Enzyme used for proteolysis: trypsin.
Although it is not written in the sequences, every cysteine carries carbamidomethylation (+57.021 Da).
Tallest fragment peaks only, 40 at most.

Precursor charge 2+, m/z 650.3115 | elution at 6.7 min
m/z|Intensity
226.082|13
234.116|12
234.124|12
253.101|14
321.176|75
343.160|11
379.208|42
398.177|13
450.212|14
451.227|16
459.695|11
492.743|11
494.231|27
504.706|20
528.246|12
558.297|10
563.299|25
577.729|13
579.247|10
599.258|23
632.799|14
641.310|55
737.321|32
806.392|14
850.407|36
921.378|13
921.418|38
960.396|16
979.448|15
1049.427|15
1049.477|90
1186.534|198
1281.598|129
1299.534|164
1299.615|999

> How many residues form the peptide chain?
The peptide is 11 residues long.

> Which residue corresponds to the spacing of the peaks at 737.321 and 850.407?
The difference is 113.086, which corresponds to leucine or isoleucine (L/I), residue mass 113.084.

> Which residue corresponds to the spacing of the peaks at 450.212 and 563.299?
The separation is 113.087, consistent with leucine or isoleucine (L/I) at residue mass 113.084.

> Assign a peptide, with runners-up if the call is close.
LHQDNEIESSK (prob. 0.99)

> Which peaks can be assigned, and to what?
321.176 y3, 379.208 b3, 450.212 y4, 494.231 b4, 563.299 y5, 641.310 prec-H2O++, 737.321 b6, 806.392 y7, 850.407 b7, 921.418 y8, 979.448 b8, 1049.477 y9, 1186.534 y10, 1299.615 prec

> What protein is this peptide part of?
Succinate dehydrogenase assembly factor 3, mitochondrial (SDH7, Q04401), residues 115 to 125.

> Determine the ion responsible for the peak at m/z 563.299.
Ion y5 is the peak at m/z 563.299: the last 5 residues (IESSK), charge 1+.